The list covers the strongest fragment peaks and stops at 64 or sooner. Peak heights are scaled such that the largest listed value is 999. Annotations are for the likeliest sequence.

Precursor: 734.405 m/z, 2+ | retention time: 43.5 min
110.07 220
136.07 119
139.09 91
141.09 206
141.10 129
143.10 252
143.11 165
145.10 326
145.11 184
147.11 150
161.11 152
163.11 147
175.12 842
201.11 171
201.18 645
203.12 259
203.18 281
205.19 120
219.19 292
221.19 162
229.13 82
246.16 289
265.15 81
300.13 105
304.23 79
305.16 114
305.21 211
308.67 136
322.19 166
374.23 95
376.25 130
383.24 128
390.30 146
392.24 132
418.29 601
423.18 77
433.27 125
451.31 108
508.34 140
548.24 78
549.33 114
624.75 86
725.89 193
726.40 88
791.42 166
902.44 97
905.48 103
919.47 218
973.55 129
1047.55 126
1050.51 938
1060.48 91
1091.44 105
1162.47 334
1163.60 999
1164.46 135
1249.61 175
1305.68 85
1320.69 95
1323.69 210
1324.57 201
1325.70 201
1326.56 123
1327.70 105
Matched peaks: 175.12 (y1), 322.19 (y2), 791.42 (y7), 919.47 (y8), 1050.51 (y9), 418.29 (b1), 549.33 (b2), 905.48 (b5), 1047.55 (b7), 305.16 (y2-NH3), 902.44 (y8-NH3), 390.30 (a1), 725.89 (prec-NH3++), 300.13 (internal-NNA), 305.21 (tag ion)
Top hit: (itraq8)-IMQNNAAVFR
Confidence: very high
Also possible: nothing close
Modified residues: an iTRAQ 8-plex tag on the N-terminus | Chemical formula: C57[13C]7H106N19[15N]O17S | Monoisotopic mass: 1466.7971 Da | Share of listed intensity explained: 32% | Measured neutral mass: 1466.795 Da | Residues the ladder does not order: none

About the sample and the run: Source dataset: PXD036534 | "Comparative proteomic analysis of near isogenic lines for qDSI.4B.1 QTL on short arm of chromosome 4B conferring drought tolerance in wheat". This sample is of Triticum aestivum origin. Conditions of this sample: strain: near-isogenic line pair qDSI.4B.1-8; material: flag leaf; time: 7 days after anthesis; fraction: 8. Digestion enzyme: trypsin. Recorded on Q Exactive HF.